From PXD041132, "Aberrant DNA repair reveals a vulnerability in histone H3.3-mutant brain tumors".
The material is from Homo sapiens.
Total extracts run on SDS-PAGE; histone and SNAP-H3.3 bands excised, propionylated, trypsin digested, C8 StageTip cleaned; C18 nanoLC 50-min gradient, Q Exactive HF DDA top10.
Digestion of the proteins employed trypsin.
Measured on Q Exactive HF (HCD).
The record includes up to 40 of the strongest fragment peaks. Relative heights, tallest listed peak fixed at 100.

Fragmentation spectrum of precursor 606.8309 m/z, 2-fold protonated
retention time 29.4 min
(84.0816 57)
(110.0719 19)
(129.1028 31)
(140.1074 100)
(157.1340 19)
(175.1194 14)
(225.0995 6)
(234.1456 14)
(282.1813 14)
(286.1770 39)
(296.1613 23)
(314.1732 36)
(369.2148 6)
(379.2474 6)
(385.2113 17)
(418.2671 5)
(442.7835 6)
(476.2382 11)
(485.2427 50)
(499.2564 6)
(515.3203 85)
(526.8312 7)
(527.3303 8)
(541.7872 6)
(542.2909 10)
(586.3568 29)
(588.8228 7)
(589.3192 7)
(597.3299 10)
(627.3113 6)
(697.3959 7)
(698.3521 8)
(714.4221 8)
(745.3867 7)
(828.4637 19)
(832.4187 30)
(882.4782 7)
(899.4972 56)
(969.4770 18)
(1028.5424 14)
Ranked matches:
#1 K[Propionyl]EANQAPK[Propionyl]SK: 0.80
#2 [Propionyl]-KEANQAPK[Propionyl]SK: 0.10
Measured neutral mass: 1211.647 Da
Annotation, assuming the first: 515.32 -> y4+ | 84.08 -> K-NH3 immonium | 899.50 -> y8+ | 286.18 -> a2+ | 314.17 -> b2+ | 129.10 -> y1-H2O+ | 586.36 -> y5+ | 296.16 -> b2-H2O+ | 157.13 -> a1+ | 828.46 -> y7+ | 385.21 -> b3+ | 234.15 -> y2+ | 1028.54 -> y9+ | 282.18 -> int. PK[Propionyl] | 714.42 -> y6+ | 698.35 -> b6+ | 697.40 -> y6-NH3+ | 882.48 -> y8-NH3+ | 369.21 -> int. PK[Propionyl]S | 499.26 -> b4+ | 627.31 -> b5+ | 418.27 -> y3+